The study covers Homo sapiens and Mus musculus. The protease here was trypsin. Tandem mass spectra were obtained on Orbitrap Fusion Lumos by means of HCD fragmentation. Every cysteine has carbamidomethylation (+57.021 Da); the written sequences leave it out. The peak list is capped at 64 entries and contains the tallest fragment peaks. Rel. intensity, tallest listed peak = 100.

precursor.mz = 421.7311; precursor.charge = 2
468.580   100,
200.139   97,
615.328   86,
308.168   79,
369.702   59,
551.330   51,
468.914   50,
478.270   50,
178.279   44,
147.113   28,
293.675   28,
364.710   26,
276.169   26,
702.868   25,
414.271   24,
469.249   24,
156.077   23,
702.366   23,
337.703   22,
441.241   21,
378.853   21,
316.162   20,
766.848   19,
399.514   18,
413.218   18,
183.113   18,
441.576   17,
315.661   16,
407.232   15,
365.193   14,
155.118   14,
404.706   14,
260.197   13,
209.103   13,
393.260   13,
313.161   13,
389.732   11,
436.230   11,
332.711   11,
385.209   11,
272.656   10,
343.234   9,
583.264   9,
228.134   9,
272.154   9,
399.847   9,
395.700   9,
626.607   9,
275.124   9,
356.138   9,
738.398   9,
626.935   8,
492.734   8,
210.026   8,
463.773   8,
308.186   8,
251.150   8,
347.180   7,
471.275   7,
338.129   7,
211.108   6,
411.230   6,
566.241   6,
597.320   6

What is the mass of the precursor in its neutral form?
841.448 Da, obtained as 2 × (m/z − 1.00728).

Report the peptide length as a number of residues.
The peptide has 7 residues.

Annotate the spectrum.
{"y1": 147.113, "a2": 200.139, "b2-NH3": 211.108, "b2": 228.134, "y2": 260.197, "y5-CH4SO++": 276.169, "y5++": 308.168, "y6-CH4SO++": 332.711, "y3-CH4SO": 343.234, "b3-H2O": 347.180, "int. HAM[Oxidation]": 356.138, "y6++": 364.710, "b3": 365.193, "prec-CH4SO++": 389.732, "y3": 407.232, "prec-NH3++": 413.218, "y4-CH4SO": 414.271, "b4": 436.230, "y4": 478.270, "y5-CH4SO": 551.330, "b5-NH3": 566.241, "b5": 583.264, "y5": 615.328}

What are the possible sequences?
NLHAM[Oxidation]IK
Probability correct: 99%